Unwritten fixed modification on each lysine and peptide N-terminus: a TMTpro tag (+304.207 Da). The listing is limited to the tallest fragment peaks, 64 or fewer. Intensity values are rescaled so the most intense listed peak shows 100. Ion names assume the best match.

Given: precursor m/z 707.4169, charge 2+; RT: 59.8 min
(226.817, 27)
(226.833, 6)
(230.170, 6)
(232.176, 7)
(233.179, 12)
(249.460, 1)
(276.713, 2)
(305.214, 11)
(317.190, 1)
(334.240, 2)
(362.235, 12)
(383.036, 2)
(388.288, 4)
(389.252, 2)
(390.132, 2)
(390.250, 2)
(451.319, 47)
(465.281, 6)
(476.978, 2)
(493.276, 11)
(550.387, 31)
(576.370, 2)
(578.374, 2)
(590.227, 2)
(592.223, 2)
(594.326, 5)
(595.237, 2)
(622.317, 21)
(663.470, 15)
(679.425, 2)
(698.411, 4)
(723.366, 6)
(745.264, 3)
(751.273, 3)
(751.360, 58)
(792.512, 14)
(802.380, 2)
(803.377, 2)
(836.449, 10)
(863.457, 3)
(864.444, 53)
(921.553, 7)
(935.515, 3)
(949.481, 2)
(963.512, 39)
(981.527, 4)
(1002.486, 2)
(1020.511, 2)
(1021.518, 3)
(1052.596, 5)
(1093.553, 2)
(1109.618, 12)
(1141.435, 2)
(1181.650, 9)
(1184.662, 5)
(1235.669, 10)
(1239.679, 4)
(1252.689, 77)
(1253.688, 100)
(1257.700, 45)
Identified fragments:
mz,ion
751.360,b4
864.444,b5
451.319,y1
963.512,b6
550.387,y2
622.317,b3
663.470,y3
792.512,y4
362.235,b1
493.276,b2
305.214,whole tag
836.449,a5
921.553,y5
723.366,a4
465.281,a2
594.326,a3
1052.596,y6
698.411,p-H2O²⁺
935.515,a6
390.132,internal MEE
334.240,a1
Possible peptides:
* GMEEIVK [99%]
Chemical formula: C50[13C]14H110N10[15N]4O18S | Calculated monoisotopic mass: 1412.8194 Da | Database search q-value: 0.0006 | Neutral mass: 1412.819 Da | Order taken from the database: none

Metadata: Digestion: trypsin. The data come from Orbitrap Fusion Lumos.